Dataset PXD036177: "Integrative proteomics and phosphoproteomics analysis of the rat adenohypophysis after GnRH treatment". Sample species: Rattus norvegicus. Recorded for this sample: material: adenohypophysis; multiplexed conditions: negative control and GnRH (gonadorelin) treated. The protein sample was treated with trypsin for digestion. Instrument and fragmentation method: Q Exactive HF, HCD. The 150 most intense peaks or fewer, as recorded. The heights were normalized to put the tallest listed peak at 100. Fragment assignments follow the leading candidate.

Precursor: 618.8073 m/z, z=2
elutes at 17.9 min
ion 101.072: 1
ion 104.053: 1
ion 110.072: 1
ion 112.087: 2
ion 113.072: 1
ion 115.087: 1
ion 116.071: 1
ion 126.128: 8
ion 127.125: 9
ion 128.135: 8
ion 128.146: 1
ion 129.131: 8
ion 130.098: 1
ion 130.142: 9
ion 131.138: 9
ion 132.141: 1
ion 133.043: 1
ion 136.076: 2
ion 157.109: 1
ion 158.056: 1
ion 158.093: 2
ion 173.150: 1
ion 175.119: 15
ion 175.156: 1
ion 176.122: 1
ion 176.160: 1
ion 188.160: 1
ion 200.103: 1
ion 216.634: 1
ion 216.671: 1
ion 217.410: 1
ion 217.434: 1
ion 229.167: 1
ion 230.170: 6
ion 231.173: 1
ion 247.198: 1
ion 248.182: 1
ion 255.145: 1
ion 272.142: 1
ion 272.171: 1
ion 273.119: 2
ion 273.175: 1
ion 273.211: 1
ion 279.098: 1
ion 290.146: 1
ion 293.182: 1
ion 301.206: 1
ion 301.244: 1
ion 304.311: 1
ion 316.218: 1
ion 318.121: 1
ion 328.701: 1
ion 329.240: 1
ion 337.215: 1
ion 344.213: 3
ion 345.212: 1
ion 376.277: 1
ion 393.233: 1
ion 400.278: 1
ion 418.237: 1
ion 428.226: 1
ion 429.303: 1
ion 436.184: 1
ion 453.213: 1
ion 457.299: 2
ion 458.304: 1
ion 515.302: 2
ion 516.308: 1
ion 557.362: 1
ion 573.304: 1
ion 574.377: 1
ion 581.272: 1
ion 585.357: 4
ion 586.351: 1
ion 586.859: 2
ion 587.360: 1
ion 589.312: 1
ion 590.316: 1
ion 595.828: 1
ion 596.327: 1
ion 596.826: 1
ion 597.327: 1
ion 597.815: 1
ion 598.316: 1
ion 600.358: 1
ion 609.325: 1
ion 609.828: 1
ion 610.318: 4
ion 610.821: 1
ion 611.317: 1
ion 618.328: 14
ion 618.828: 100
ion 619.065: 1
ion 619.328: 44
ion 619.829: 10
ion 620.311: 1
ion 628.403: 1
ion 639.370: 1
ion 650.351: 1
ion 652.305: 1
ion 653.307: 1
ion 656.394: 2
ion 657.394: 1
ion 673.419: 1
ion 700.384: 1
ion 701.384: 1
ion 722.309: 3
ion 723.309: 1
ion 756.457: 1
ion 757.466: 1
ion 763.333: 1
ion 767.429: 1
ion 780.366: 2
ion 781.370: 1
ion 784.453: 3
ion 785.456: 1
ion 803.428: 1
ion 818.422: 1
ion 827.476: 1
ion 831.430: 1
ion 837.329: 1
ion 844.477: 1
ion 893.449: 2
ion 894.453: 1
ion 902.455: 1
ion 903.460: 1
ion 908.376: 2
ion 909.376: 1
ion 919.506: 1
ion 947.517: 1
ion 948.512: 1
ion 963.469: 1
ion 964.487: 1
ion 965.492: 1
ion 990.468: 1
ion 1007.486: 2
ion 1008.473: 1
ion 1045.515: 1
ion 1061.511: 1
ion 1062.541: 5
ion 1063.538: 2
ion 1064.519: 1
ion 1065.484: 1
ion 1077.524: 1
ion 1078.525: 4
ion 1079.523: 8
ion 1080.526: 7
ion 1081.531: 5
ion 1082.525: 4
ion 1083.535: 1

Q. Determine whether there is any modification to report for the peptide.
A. Yes, the peptide carries a TMT 6/10/11-plex tag on the N-terminus and carbamidomethylation on C8.

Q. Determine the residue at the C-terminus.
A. R = arginine.

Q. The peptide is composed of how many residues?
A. The peptide is 9 residues long.

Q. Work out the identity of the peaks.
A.
175.12	y1
722.31	y6
837.33	y7
908.38	y8
329.24	b1
400.28	b2
515.30	b3
586.35	b4
700.38	b5
831.43	b6
902.46	b7
157.11	y1-H2O
158.09	y1-NH3
318.12	y2-NH3
301.24	a1
803.43	a6
104.05	imm(M)
112.09	imm(R-NH3)
133.04	imm(C(cam))
230.17	intact tag
126.13	reporter
127.13	reporter
128.14	reporter
129.13	reporter
130.14	reporter
131.14	reporter
132.14	reporter isotope
176.12	y1 isotope
231.17	intact tag isotope
516.31	b3 isotope
701.38	b5 isotope
723.31	y6 isotope
903.46	b7 isotope
909.38	y8 isotope

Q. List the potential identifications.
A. (tmt)-VADANMAC(cam)R
Estimated confidence: confident

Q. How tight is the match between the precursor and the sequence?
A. Calculation gives m/z 618.8050, hence an error of +3.8 ppm.

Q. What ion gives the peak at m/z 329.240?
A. Peak at m/z 329.240, assigned b1: the first residue (V), charge 1+.